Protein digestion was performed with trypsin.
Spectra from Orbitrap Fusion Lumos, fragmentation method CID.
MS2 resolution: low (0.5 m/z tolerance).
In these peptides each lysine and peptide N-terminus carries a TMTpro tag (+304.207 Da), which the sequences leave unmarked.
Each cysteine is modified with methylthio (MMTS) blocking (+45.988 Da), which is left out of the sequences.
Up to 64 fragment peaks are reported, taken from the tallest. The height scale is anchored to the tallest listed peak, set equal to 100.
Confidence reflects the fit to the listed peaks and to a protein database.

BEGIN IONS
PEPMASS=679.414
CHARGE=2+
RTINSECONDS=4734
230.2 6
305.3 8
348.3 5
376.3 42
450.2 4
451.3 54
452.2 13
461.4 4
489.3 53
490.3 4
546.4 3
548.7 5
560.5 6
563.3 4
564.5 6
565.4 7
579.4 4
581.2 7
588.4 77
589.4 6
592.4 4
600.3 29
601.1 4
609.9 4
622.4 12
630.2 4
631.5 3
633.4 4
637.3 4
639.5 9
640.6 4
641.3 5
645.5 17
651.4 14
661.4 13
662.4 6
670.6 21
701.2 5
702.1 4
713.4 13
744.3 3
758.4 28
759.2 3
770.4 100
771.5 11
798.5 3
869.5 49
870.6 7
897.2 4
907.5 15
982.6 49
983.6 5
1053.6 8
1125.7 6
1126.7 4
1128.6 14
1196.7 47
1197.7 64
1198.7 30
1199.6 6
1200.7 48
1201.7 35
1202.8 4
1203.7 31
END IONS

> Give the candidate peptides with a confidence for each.
ALVGLCK (confident, 99%)

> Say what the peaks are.
348.3: a1
376.3: b1
451.3: y1
452.2: y1 13C
461.4: a2
489.3: b2
490.3: b2 13C
560.5: a3
588.4: b3
589.4: b3 13C
600.3: y2
601.1: y2 13C
645.5: b4
670.6: precursor-H2O++
713.4: y3
758.4: b5
770.4: y4
771.5: y4 13C
869.5: y5
870.6: y5 13C
907.5: b6
982.6: y6
983.6: y6 13C

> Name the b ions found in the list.
b1, b2, b3, b4, b5 and b6.